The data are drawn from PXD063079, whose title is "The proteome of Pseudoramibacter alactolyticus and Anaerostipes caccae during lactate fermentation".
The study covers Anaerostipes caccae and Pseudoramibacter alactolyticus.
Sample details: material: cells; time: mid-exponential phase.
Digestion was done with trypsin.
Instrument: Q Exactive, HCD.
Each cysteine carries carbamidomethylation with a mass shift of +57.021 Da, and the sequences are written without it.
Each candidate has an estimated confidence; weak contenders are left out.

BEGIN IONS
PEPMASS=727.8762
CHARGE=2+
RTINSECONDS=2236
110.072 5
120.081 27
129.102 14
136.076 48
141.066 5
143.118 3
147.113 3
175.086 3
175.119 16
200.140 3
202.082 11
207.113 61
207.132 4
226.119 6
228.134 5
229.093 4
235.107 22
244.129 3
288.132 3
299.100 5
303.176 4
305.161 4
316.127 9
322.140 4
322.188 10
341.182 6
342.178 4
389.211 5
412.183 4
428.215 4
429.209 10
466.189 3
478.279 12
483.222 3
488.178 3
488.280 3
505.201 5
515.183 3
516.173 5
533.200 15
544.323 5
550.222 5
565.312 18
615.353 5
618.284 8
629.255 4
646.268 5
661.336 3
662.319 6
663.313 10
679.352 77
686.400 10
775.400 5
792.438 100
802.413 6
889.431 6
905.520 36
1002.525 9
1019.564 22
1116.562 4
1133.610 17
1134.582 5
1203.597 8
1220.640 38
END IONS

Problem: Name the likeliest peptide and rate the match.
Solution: {"AYSNNLINSGVFR": 0.99}

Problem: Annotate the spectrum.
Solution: 120.081 = immonium F; 136.076 = immonium Y; 175.119 = y1; 200.140 = int(NL-CO); 202.082 = int(SN); 207.113 = a2; 226.119 = int(SGV-H2O); 228.134 = int(NL); 229.093 = int(NN); 235.107 = b2; 244.129 = int(SGV); 305.161 = y2-NH3; 316.127 = int(SNN); 322.140 = b3; 322.188 = y2; 342.178 = int(NNL); 429.209 = int(SNNL); 478.279 = y4; 533.200 = b5-NH3; 550.222 = b5; 565.312 = y5; 661.336 = y6-H2O; 662.319 = y6-NH3; 663.313 = b6; 679.352 = y6; 792.438 = y7; 905.520 = y8; 1019.564 = y9; 1133.610 = y10; 1220.640 = y11

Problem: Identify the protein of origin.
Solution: Alpha-1,4 glucan phosphorylase (glgP, B0M9V7, Anaerostipes caccae), residues 80 to 92.

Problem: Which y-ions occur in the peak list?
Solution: y1, y2, y4, y5, y6, y7, y8, y9, y10 and y11.

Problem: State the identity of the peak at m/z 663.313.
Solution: The peak at m/z 663.313 is b6: the first 6 residues (AYSNNL), charge 1+.

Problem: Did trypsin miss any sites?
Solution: No missed cleavages.